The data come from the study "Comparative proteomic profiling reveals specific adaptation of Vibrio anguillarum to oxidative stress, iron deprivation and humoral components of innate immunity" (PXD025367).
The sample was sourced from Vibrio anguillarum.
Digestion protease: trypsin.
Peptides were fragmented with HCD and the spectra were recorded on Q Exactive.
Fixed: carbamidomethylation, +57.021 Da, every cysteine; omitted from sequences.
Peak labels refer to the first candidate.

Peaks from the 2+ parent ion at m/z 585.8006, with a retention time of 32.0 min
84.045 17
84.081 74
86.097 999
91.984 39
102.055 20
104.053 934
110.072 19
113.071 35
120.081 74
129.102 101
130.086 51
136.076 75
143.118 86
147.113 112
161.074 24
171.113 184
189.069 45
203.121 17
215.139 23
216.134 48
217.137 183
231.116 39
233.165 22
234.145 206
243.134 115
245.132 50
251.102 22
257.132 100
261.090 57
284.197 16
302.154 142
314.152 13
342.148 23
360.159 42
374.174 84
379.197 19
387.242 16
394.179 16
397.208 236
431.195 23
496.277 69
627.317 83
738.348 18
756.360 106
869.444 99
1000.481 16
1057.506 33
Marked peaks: 84.045 [imm E-H2O] | 84.081 [imm K-NH3] | 86.097 [imm L/I] | 102.055 [imm E] | 104.053 [imm M] | 129.102 [y1-H2O] | 130.086 [y1-NH3] | 136.076 [imm Y] | 143.118 [a2] | 147.113 [y1] | 161.074 [internal GM-CO] | 171.113 [b2] | 189.069 [internal GM] | 203.121 [internal MV-CO] | 215.139 [internal LE-CO] | 216.134 [y2-H2O] | 217.137 [internal ML-CO] | 231.116 [internal MV] | 234.145 [y2] | 243.134 [internal LE] | 245.132 [internal ML] | 251.102 [internal YS] | 261.090 [internal EM] | 302.154 [b3] | 342.148 [internal EMV-H2O] | 360.159 [internal EMV] | 374.174 [internal MLE] | 379.197 [y3-H2O] | 394.179 [internal MVY] | 397.208 [y3] | 431.195 [internal GMLE] | 496.277 [y4] | 627.317 [y5] | 738.348 [y6-H2O] | 756.360 [y6] | 869.444 [y7] | 1000.481 [y8] | 1057.506 [y9]
Top candidate: LGMLEMVYSK
Posterior probability: 0.99
Close rivals: none
PTMs: none; Formula: C52H87N11O15S2; Precursor mass error: +3.6 ppm; Explained intensity: 93%; Cleavages seen: 9 of 9; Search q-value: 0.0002; Species: Vibrio anguillarum